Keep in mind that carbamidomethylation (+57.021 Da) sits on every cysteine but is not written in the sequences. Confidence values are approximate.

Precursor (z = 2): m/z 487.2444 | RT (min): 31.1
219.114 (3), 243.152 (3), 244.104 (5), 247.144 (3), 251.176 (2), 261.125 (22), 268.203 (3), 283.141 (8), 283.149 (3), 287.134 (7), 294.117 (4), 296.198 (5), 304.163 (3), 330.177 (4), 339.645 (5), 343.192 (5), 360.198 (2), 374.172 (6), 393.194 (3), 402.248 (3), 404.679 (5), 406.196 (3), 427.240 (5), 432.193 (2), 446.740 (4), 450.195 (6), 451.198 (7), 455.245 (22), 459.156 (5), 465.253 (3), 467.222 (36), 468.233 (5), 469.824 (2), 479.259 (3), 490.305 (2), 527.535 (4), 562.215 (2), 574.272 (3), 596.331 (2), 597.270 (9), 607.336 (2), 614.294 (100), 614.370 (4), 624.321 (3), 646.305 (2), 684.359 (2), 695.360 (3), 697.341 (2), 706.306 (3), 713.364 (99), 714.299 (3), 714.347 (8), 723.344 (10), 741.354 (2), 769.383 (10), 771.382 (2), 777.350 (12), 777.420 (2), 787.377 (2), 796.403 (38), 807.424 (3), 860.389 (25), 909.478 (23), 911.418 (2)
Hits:
  LM[Oxidation]VFYER (0.99)
Modifications: oxidation on M2 | Monoisotopic mass: 972.4739 Da | Precursor mass error: +0.4 ppm | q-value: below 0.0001 | Taxon: Caulobacter vibrioides | Order not fixed by the main ion series: E6-R7
Peaks accounted for: int(VF) = 247.144, b2 = 261.125, y2-NH3 = 287.134, b3-CH4SO = 296.198, y2 = 304.163, b3 = 360.198, y3-NH3 = 450.195, precursor-CH4SO(2+) = 455.245, y3 = 467.222, y4-NH3 = 597.270, y4 = 614.294, y5-H2O = 695.360, y5 = 713.364, y6-CH4SO = 796.403, y6 = 860.389

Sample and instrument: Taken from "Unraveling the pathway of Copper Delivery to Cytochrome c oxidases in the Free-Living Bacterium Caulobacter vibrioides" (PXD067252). The biological material was derived from Caulobacter vibrioides NA1000. Sample conditions: strain: NA1000; material: whole cells. Protease: trypsin. Acquired on timsTOF Pro.